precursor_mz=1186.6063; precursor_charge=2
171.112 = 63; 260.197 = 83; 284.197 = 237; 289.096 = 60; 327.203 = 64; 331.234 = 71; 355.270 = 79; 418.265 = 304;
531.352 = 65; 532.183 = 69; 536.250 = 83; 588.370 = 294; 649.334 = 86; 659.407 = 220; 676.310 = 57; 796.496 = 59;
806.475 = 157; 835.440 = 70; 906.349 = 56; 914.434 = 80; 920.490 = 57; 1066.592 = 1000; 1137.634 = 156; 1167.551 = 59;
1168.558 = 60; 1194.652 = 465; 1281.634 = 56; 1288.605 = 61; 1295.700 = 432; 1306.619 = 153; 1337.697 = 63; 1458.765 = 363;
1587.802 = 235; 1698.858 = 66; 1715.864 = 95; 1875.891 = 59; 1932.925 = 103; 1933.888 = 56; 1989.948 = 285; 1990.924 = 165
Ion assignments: 260.197 y2 +LK, 331.234 y3 +A, 418.265 y4 +S, 531.352 y5 +I, 588.370 y6 +G, 659.407 y7 +A, 806.475 y8 +F, 1066.592 y10 +PY, 1137.634 y11 +A, 1194.652 y12 +G, 1295.700 y13 +T, 1458.765 y14 +Y, 1587.802 y15 +E, 1715.864 y16 +Q, 1875.891 y17 +C(+57.02), 1932.925 y18 +G, 1989.948 y19 +G, 171.112 b2 +IG, 284.197 b3 +I, 914.434 b9, 1306.619 b13, 1698.858 y16-NH3, 1288.605 b13-H2O, 289.096 C(+57.02)Q internal, 327.203 GIVG internal, 536.250 PYFAG internal, 649.334 PYFAGI internal
Suggested sequence: IGIVGGC(+57.02)QEYTGAPYFAGISALK
Reliability: 0.99
Formula: C108H166N26O32S
Precursor error: +4.1 ppm
Bond coverage: 19 of 22
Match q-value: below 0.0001
From protein: ATP-dependent (S)-NAD(P)H-hydrate dehydratase (Naxd, Q9CZ42)
Protein positions: 72-94
Measured neutral mass: 2371.198 Da

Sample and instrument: Species: Mus musculus. Sample details: genotype: wild type. For digestion, trypsin was used. Recorded with HCD fragmentation (instrument: Q Exactive Plus).